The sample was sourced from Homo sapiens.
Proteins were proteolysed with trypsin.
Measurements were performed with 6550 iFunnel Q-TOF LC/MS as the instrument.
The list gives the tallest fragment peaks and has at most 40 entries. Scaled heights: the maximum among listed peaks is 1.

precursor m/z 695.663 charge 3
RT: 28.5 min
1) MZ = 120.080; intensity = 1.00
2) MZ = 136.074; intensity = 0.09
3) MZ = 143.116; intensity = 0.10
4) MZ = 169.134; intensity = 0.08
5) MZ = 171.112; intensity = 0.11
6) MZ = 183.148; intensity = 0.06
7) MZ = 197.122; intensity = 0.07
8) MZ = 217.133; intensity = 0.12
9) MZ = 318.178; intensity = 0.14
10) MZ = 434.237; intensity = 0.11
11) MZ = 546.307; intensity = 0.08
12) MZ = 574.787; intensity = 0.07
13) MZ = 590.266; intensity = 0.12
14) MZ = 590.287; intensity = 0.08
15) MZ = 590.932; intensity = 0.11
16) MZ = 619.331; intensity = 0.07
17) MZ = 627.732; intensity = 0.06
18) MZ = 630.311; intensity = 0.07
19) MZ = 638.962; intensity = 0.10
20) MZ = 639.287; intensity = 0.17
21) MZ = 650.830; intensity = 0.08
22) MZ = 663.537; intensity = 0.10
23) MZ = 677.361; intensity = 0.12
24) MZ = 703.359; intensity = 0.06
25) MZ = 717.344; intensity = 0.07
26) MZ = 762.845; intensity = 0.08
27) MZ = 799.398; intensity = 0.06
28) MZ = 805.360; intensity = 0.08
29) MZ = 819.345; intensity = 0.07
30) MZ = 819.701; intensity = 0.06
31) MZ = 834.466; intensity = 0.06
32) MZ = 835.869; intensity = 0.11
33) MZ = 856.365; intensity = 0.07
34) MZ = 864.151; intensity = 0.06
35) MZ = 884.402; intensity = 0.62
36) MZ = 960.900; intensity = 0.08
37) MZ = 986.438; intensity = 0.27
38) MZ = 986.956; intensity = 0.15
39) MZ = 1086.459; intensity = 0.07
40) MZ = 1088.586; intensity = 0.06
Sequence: LGFPVYSHVDYSNEAMQK (90%)
Monoisotopic mass: 2083.9673 Da
Intensity explained: 50%
Backbone bonds with an ion: 5 of 17
Observed mass: 2083.967 Da
Residues the ladder does not order: V5-Y6, S7-K18
Annotation:
1) MZ = 120.080; intensity = 1.00; label = immonium F
2) MZ = 136.074; intensity = 0.09; label = immonium Y
3) MZ = 143.116; intensity = 0.10; label = a2
4) MZ = 169.134; intensity = 0.08; label = none
5) MZ = 171.112; intensity = 0.11; label = b2
6) MZ = 183.148; intensity = 0.06; label = none
7) MZ = 197.122; intensity = 0.07; label = none
8) MZ = 217.133; intensity = 0.12; label = none
9) MZ = 318.178; intensity = 0.14; label = b3
10) MZ = 434.237; intensity = 0.11; label = none
11) MZ = 546.307; intensity = 0.08; label = none
12) MZ = 574.787; intensity = 0.07; label = none
13) MZ = 590.266; intensity = 0.12; label = none
14) MZ = 590.287; intensity = 0.08; label = none
15) MZ = 590.932; intensity = 0.11; label = none
16) MZ = 619.331; intensity = 0.07; label = none
17) MZ = 627.732; intensity = 0.06; label = none
18) MZ = 630.311; intensity = 0.07; label = none
19) MZ = 638.962; intensity = 0.10; label = none
20) MZ = 639.287; intensity = 0.17; label = none
21) MZ = 650.830; intensity = 0.08; label = none
22) MZ = 663.537; intensity = 0.10; label = none
23) MZ = 677.361; intensity = 0.12; label = b6
24) MZ = 703.359; intensity = 0.06; label = none
25) MZ = 717.344; intensity = 0.07; label = none
26) MZ = 762.845; intensity = 0.08; label = none
27) MZ = 799.398; intensity = 0.06; label = none
28) MZ = 805.360; intensity = 0.08; label = none
29) MZ = 819.345; intensity = 0.07; label = none
30) MZ = 819.701; intensity = 0.06; label = none
31) MZ = 834.466; intensity = 0.06; label = none
32) MZ = 835.869; intensity = 0.11; label = y14²⁺
33) MZ = 856.365; intensity = 0.07; label = none
34) MZ = 864.151; intensity = 0.06; label = none
35) MZ = 884.402; intensity = 0.62; label = y15²⁺
36) MZ = 960.900; intensity = 0.08; label = none
37) MZ = 986.438; intensity = 0.27; label = y17²⁺
38) MZ = 986.956; intensity = 0.15; label = none
39) MZ = 1086.459; intensity = 0.07; label = none
40) MZ = 1088.586; intensity = 0.06; label = none